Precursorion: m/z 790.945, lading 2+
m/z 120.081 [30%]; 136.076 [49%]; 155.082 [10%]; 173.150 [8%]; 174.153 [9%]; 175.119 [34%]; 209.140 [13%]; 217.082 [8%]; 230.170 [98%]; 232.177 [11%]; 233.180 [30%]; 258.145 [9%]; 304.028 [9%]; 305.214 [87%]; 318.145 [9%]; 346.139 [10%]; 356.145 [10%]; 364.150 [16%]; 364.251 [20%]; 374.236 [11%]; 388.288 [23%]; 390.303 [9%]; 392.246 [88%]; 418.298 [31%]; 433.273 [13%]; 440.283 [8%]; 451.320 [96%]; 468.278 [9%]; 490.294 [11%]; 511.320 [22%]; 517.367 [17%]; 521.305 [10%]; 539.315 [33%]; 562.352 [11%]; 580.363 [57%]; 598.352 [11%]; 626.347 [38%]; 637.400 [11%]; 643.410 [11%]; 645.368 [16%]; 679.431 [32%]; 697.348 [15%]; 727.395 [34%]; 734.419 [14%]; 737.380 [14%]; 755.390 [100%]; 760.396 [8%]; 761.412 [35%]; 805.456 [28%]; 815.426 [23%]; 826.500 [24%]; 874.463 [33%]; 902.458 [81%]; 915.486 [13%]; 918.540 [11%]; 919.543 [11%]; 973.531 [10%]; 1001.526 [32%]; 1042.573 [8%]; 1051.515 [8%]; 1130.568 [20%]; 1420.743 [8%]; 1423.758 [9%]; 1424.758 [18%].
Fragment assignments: y(1) (451.320); y(2) (580.363); y(3) (679.431); y(4) (826.500); y(6) (1042.573); b(1) (392.246); b(2) (539.315); b(3) (626.347); b(4) (755.390); b(5) (902.458); b(6) (1001.526); b(7) (1130.568); y(2)-H2O (562.352); b(2)-H2O (521.305); b(4)-H2O (737.380); a(1) (364.251); a(2) (511.320); a(3) (598.352); a(4) (727.395); a(5) (874.463); a(6) (973.531); internal SE (217.082); internal FSE-H2O (346.139); internal FSE (364.150); Imm-F (120.081); whole tag (305.214)
Shortlist: {"(tmtpro)-SFSEFVEK(tmtpro)": 0.99}
Modified residues: a TMTpro tag on the N-terminus and a TMTpro tag on K8 | Calculated monoisotopic mass: 1579.8743 Da | Matched intensity: 58% | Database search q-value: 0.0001 | Neutral mass: 1579.875 Da

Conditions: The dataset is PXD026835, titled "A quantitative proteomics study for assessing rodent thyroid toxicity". The biological material was derived from Rattus norvegicus. Recorded for this sample: strain: Wistar (RjHan:WI), male; material: liver; fraction: 2. Digest: trypsin. Acquisition: HCD on Q Exactive HF.